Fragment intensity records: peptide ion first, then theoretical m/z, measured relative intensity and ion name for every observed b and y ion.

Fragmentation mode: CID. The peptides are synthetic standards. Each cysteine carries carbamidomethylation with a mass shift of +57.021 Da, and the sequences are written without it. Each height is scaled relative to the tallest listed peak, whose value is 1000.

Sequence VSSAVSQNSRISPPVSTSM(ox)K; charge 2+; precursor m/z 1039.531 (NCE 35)
(294.148,10) y2+,
(345.177,10) b4+,
(381.180,40) y3+,
(444.245,20) b5+,
(482.228,40) y4+,
(531.277,10) b6+,
(569.260,140) y5+,
(668.328,20) y6+,
(755.405,40) b15++,
(765.381,60) y7+,
(773.379,10) b8+,
(774.396,30) y14++,
(798.921,350) b16++,
(817.912,130) y15++,
(849.444,30) b17++,
(862.434,680) y8+,
(867.446,40) y16++,
(892.961,30) b18++,
(902.965,40) y17++,
(946.481,100) y18++,
(949.466,150) y9+,
(966.478,40) b19++,
(989.997,210) y19++,
(1016.512,150) b10+,
(1062.550,40) y10+,
(1129.596,210) b11+,
(1216.628,1000) b12+,
(1218.651,150) y11+,
(1305.683,50) y12+,
(1313.681,30) b13+,
(1419.726,50) y13+,
(1509.802,280) b15+,
(1596.834,70) b16+,
(1634.817,80) y15+,
(1697.882,60) b17+,
(1784.914,50) b18+

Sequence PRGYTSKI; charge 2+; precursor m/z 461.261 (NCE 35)
(254.161,143) b2+,
(260.197,86) y2+,
(347.229,29) y3+,
(395.714,357) b7++,
(448.277,43) y4+,
(474.246,186) b4+,
(575.294,329) b5+,
(662.326,1000) b6+,
(668.361,57) y6+,
(790.421,371) b7+

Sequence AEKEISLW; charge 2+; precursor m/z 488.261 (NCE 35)
(201.087,170) b2+,
(205.097,630) y1+,
(318.181,140) y2+,
(329.182,30) b3+,
(386.216,20) b7++,
(405.213,320) y3+,
(452.742,20) y7++,
(458.225,60) b4+,
(518.297,40) y4+,
(571.309,550) b5+,
(647.340,70) y5+,
(658.341,130) b6+,
(771.425,1000) b7+,
(775.435,380) y6+

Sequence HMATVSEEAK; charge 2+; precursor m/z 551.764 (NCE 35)
(218.150,67) y2+,
(269.107,511) b2+,
(340.144,44) b3+,
(347.193,89) y3+,
(441.191,44) b4+,
(443.192,67) b8++,
(476.235,44) y4+,
(478.711,89) b9++,
(483.234,22) y9++,
(540.260,89) b5+,
(563.267,89) y5+,
(627.292,44) b6+,
(662.336,89) y6+,
(756.334,133) b7+,
(763.383,244) y7+,
(834.420,1000) y8+,
(885.377,222) b8+,
(956.414,200) b9+,
(965.461,378) y9+

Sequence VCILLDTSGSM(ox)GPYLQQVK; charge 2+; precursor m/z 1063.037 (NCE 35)
(373.190,63) b3+,
(374.240,177) y3+,
(486.274,139) b4+,
(502.298,405) y4+,
(583.797,89) y10++,
(599.359,215) b5+,
(615.382,418) y5+,
(655.824,25) y12++,
(706.348,51) y13++,
(714.385,215) b6+,
(763.861,51) y14++,
(778.446,76) y6+,
(815.433,240) b7+,
(820.403,101) y15++,
(875.499,557) y7+,
(876.945,203) y16++,
(902.465,190) b8+,
(932.520,1000) y8+,
(933.487,646) y17++,
(959.487,127) b9+,
(1013.503,139) y18++,
(1046.519,607) b10+,
(1079.555,316) y9+,
(1166.587,443) y10+,
(1193.554,240) b11+,
(1223.609,861) y11+,
(1250.576,215) b12+,
(1310.641,418) y12+,
(1347.628,25) b13+,
(1411.689,392) y13+,
(1510.692,165) b14+,
(1526.716,456) y14+,
(1623.776,418) b15+,
(1639.800,203) y15+,
(1751.834,165) b16+,
(1752.884,304) y16+,
(1879.893,101) b17+,
(1978.961,89) b18+